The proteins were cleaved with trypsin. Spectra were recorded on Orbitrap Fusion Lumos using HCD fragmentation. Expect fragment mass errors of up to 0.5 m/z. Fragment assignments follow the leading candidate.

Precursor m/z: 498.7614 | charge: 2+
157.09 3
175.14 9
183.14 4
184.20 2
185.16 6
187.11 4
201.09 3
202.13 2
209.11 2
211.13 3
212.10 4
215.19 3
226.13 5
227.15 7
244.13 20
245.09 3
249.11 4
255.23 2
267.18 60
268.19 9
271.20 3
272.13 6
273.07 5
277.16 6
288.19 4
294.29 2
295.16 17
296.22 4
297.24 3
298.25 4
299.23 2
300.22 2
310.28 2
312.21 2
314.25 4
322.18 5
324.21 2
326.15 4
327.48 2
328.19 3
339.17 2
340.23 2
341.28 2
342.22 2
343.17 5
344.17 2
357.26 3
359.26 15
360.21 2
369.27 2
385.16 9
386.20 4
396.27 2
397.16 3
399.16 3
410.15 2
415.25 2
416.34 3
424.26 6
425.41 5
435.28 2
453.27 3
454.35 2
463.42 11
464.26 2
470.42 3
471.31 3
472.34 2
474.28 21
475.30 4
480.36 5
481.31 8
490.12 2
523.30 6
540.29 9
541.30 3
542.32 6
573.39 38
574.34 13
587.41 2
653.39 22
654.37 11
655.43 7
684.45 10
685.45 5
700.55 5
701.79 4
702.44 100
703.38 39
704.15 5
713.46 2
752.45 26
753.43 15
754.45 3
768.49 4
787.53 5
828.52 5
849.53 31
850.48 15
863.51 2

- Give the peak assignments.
  157.09 = y1-H2O+, 175.14 = y1+, 267.18 = a2+, 271.20 = y2-NH3+, 277.16 = b2-H2O+, 288.19 = y2+, 295.16 = b2+, 341.28 = y3-H2O+, 359.26 = y3+, 360.21 = y3+ 13C, 396.27 = a3+, 424.26 = b3+, 474.28 = y4+, 475.30 = y4+ 13C, 523.30 = b4+, 573.39 = y5+, 574.34 = y5+ 13C, 684.45 = y6-H2O+, 702.44 = y6+, 703.38 = y6+ 13C, 849.53 = y7+, 850.48 = y7+ 13C

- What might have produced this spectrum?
  FFEVDALR (almost certain, 99%)

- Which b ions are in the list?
  b2, b3 and b4.

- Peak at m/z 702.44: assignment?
  The identity of the m/z 702.44 peak is y6+: the last 6 residues (EVDALR), charge 1+.

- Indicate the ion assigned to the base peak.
  Identity of m/z 702.44: y6+ - the last 6 residues (EVDALR), charge 1+.